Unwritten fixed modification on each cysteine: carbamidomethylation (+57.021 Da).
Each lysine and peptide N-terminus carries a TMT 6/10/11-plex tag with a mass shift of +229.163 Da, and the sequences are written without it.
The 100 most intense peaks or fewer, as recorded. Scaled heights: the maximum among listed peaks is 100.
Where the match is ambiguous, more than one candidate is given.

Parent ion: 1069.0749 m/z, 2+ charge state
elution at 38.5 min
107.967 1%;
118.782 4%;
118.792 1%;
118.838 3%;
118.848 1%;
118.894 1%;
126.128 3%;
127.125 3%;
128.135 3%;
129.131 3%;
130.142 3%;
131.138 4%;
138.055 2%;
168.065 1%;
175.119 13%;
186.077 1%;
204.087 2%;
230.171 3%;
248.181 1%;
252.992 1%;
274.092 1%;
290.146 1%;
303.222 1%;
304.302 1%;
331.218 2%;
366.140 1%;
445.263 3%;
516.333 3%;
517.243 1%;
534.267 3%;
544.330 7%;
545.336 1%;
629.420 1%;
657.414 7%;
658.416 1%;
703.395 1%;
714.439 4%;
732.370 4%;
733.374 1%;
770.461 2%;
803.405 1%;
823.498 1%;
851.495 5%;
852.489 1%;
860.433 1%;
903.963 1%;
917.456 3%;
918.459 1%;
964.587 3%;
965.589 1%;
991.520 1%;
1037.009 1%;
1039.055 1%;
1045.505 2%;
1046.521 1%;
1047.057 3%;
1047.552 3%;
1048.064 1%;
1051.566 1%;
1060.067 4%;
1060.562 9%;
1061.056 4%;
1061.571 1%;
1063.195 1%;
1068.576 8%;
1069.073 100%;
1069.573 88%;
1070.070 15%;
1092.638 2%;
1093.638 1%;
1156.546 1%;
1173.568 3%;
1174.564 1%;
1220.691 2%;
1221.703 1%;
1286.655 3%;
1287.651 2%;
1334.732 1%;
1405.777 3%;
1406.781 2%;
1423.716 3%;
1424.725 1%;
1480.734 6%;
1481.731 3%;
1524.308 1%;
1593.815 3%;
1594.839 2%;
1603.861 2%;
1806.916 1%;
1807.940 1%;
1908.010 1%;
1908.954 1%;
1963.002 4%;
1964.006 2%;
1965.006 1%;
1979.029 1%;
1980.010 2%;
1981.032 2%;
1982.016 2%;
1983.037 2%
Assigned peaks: 175.12 -> y1 +R | 290.15 -> y2 +D | 534.27 -> y4 +PF | 732.37 -> y6 +PT | 803.41 -> y7 +A | 860.43 -> y8 +G | 917.46 -> y9 +G | 1045.51 -> y10 +Q | 1173.57 -> y11 +Q | 1286.66 -> y12 +L | 1423.72 -> y13 +H | 1480.73 -> y14 +G | 1593.82 -> y15 +L | 1806.92 -> y17 +NV | 903.96 -> y17++ | 331.22 -> b1 +T | 445.26 -> b2 +N | 544.33 -> b3 +V | 657.41 -> b4 +L | 714.44 -> b5 +G | 851.50 -> b6 +H | 964.59 -> b7 +L | 1092.64 -> b8 +Q | 1220.69 -> b9 +Q | 1334.73 -> b11 +GG | 1405.78 -> b12 +A | 703.40 -> b12++ | 1603.86 -> b14 +PT | 1963.00 -> b17 +PFD | 517.24 -> y4-NH3 | 1156.55 -> y11-NH3 | 303.22 -> a1 | 516.33 -> a3 | 629.42 -> a4 | 823.50 -> a6 | 1060.07 -> prec-H2O++ | 1060.56 -> prec-NH3++ | 1069.07 -> prec++ | 230.17 -> intact tag | 126.13 -> reporter ion | 127.13 -> reporter ion | 128.14 -> reporter ion | 129.13 -> reporter ion | 130.14 -> reporter ion | 131.14 -> reporter ion | 545.34 -> b3 iso1 | 658.42 -> b4 iso1 | 733.37 -> y6 iso1 | 918.46 -> y9 iso1 | 965.59 -> b7 iso1 | 1061.06 -> prec-NH3++ iso1 | 1069.57 -> prec++ iso1 | 1070.07 -> prec++ iso2 | 1093.64 -> b8 iso1 | 1174.56 -> y11 iso1 | 1221.70 -> b9 iso1 | 1287.65 -> y12 iso1 | 1406.78 -> b12 iso1 | 1424.73 -> y13 iso1 | 1481.73 -> y14 iso1 | 1964.01 -> b17 iso1 | 1965.01 -> b17 iso2
Peptide: TNVLGHLQQGGAPTPFDR
Confidence in the match: very strong, 99%
PTMs: only the fixed ones
Molecular formula: C91[13C]4H150N27[15N]O28
Calculated monoisotopic mass: 2136.1279 Da
Mass error: +3.4 ppm
Intensity explained: 86%
Bond coverage: 15 of 17
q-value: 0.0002
Source protein: ATP-dependent 6-phosphofructokinase, liver type (Pfkl, P30835)
Observed mass: 2136.135 Da

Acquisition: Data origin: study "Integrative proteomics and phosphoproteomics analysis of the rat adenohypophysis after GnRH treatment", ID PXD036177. The specimen is from Rattus norvegicus. Enzymatic digestion was performed using trypsin. Recorded with HCD fragmentation (instrument: Q Exactive HF).